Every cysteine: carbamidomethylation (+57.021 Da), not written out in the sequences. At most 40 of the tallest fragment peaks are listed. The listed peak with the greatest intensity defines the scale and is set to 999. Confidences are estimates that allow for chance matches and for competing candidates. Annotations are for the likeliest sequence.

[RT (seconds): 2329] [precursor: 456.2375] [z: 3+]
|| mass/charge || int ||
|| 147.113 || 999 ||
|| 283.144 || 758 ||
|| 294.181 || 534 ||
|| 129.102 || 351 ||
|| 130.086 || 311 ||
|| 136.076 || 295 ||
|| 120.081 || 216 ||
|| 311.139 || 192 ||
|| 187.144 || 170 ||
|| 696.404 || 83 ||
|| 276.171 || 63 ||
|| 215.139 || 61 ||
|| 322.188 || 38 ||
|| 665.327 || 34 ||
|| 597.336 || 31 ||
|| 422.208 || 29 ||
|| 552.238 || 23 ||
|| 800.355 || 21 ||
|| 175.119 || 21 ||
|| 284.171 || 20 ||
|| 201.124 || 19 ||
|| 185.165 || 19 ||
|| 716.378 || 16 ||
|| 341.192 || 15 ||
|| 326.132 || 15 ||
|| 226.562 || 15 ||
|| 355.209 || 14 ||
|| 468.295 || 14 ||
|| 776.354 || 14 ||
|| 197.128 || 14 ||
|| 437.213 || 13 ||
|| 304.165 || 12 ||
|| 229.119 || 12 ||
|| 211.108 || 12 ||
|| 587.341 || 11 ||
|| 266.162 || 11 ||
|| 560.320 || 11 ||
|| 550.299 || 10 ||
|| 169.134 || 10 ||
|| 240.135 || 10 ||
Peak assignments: 147.113 (y1); 341.192 (y3); 587.341 (b5); 716.378 (b6); 129.102 (y1-H2O); 130.086 (y1-NH3); 201.124 (internal LS); 283.144 (internal FY-CO); 311.139 (internal FY); 120.081 (Imm-F); 136.076 (Imm-Y)
Match: MRVLSEFYHGK
Chance of being right: 75%
Competing matches: MRVLSEFYGHK, probability 10%; something else, probability 15%
These differ by one swap of neighbours.
Measured neutral mass: 1365.691 Da

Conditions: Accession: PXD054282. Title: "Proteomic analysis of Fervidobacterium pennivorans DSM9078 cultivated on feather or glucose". The sample originates from Fervidobacterium pennivorans DSM 9078. Sample conditions: strain: DSM 9078; genome: CP003260. Protein cleavage by trypsin. The instrument used was Orbitrap Exploris 480.